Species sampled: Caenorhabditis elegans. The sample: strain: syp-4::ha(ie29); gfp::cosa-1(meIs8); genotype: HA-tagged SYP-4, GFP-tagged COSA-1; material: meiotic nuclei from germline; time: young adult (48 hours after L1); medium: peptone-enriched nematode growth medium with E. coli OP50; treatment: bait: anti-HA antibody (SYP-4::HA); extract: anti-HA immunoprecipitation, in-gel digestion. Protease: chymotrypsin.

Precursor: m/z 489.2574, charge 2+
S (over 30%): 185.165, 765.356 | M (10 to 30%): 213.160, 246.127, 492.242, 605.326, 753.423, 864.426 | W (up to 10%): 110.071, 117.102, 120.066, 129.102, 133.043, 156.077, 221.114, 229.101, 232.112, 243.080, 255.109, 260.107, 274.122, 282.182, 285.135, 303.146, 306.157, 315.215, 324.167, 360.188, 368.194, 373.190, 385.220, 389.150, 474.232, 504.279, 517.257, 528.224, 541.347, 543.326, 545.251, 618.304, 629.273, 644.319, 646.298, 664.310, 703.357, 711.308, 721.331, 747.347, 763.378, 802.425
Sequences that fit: {"IVC[Carbamidomethyl]IDRTT": "99%"}
Theoretical neutral mass: 976.5012 Da
Mass error: -0.9 ppm
Intensity explained: 77%
Cleavages seen: 6 of 7
From protein: Putative H/ACA ribonucleoprotein complex subunit 4 (dkc-1, O17919)
Residues: 121-128
Peptide ends: one end was not made by the enzyme
Assigned peaks: 765.36 -> y6; 185.17 -> a2; 605.33 -> y5; 492.24 -> y4; 864.43 -> y7; 246.13 -> internal-C[Carbamidomethyl]I-CO; 213.16 -> b2; 133.04 -> immonium C(cam); 545.25 -> internal-C[Carbamidomethyl]IDR; 274.12 -> internal-C[Carbamidomethyl]I; 373.19 -> b3; 747.35 -> y6-H2O; 260.11 -> internal-VC[Carbamidomethyl]; 389.15 -> internal-C[Carbamidomethyl]ID; 360.19 -> y3-NH3; 221.11 -> y2; 385.22 -> internal-IDR; 232.11 -> internal-VC[Carbamidomethyl]-CO; 120.07 -> y1; 474.23 -> y4-H2O